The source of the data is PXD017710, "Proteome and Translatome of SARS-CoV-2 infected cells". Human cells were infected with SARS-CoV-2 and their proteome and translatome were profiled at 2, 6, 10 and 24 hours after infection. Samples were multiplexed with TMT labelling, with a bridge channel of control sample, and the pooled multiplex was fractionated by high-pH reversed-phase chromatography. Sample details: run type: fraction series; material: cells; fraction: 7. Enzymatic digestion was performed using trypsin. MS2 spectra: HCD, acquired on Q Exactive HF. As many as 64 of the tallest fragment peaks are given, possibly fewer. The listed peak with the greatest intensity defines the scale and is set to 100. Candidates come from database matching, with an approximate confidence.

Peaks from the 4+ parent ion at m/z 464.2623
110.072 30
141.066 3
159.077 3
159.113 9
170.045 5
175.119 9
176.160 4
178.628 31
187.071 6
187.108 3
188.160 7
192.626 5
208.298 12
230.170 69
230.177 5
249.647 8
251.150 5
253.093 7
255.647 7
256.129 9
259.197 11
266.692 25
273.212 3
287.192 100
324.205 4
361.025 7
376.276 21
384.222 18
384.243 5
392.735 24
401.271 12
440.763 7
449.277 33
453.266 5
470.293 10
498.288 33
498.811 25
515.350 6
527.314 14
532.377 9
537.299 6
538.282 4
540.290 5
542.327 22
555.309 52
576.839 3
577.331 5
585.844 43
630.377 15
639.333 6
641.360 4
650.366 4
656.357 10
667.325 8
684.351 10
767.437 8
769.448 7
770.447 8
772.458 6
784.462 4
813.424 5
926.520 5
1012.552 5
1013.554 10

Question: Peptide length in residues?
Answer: Number of residues: 13.

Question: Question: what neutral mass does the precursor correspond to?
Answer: With 1.00728 as the proton mass, (m/z − 1.00728) × 4 = 1853.020 Da.

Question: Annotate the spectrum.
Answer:
- y1, 376.276
- y2, 532.377
- y2^2, 266.692
- y3^2, 324.205
- y4, 784.462
- y4^2, 392.735
- y5^2, 449.277
- y6^2, 498.811
- y7^2, 542.327
- y8^2, 585.844
- y9^2, 650.366
- b1, 287.192
- b2, 384.243
- b3, 498.288
- b4, 555.309
- b5, 684.351
- y2-NH3, 515.350
- y3-NH3, 630.377
- y4-NH3, 767.437
- y4-NH3^2, 384.222
- y5-NH3^2, 440.763
- y8-H2O^2, 576.839
- y8-NH3^2, 577.331
- y9-H2O^2, 641.360
- b4-H2O, 537.299
- b4-NH3, 538.282
- b5-NH3, 667.325
- a1, 259.197
- a3, 470.293
- a4, 527.314
- a5, 656.357
- int GE-CO, 159.077
- int SV-CO, 159.113
- int GE, 187.071
- int SV, 187.108
- int IH, 251.150
- int HD, 253.093
- immonium H, 110.072
- intact tag, 230.170

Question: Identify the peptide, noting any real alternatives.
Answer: [+229.1629]-GPNGESSVIHDRK[+229.1629]
Probability correct: 99%
Also possible: none

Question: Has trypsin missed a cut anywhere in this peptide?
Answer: Total missed: 1 (after R12).